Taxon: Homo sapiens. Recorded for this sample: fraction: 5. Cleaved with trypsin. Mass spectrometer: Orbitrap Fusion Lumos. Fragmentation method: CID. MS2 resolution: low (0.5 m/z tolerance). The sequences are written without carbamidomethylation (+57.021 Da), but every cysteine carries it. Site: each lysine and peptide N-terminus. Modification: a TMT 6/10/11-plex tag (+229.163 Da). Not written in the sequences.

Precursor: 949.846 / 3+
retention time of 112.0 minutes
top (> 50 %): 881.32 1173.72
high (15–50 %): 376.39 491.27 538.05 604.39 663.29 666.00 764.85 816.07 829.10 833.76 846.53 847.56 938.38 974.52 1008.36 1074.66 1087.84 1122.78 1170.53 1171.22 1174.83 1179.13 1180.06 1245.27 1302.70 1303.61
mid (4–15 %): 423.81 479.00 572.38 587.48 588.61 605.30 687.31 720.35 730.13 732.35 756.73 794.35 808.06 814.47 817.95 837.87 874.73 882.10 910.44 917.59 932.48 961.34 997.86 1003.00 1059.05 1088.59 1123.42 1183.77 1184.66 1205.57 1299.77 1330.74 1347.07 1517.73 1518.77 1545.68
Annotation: 376.39 y1, 423.81 y5^2, 491.27 y2, 587.48 y3-NH3 or b9^2, 604.39 y3, 605.30 y3 isotope, 663.29 b4, 666.00 y9^2, 720.35 b5, 730.13 y10^2, 732.35 y4, 829.10 y12-H2O^2, 837.87 y12^2, 846.53 y5, 881.32 b14^2, 974.52 y6, 1008.36 y15^2, 1074.66 b8, 1087.84 y7, 1122.78 b18^2, 1173.72 b9, 1179.13 b19^2, 1302.70 b10, 1303.61 b10 isotope, 1330.74 y9, 1517.73 b12, 1545.68 y11
Proposed sequence: AAQYGLQLVESQNELQNQLDK
Assignment confidence: secure
Also possible: n/a
Modifications: only the fixed ones
Formula: C118[13C]8H205N31[15N]2O41
Theoretical neutral mass: 2846.5180 Da
Protein: Protein Spindly (SPDL1, Q96EA4)
Taxon: Homo sapiens